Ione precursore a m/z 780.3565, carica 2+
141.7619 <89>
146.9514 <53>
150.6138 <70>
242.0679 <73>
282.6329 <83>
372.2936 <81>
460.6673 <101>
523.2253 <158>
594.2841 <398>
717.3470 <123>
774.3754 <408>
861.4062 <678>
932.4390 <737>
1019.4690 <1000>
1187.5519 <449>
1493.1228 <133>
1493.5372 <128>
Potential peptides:
#1 GSGGGGPASASGPAASESR [fairly confident, 90%]
Mods: none
Formula: C60H98N22O27
Monoisotopic mass: 1558.6972 Da
Error: +0.8 ppm
Explained intensity: 83%
Order taken from the database: G1-G6, P7-A8, P13-R19
Matched peaks:
  1019.4690 y11
  932.4390 y10
  861.4062 y9
  1187.5519 y13
  774.3754 y8
  594.2841 y13^2
  523.2253 b8-18
  717.3470 y7

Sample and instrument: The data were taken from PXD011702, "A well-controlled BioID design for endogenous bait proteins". The sample under study is from Homo sapiens. Sample conditions: strain: HCT116; material: cells; treatment: doxorubicin and biotin; dose: doxorubicin 1 µM; biotin 50 µM; time: 24 h; medium: McCoy's 5A with dialyzed FBS; extract: streptavidin enrichment of biotinylated proteins. The proteins were cleaved with trypsin. Which instrument? Q Exactive. Note that fragments of known charge are reported as if singly charged.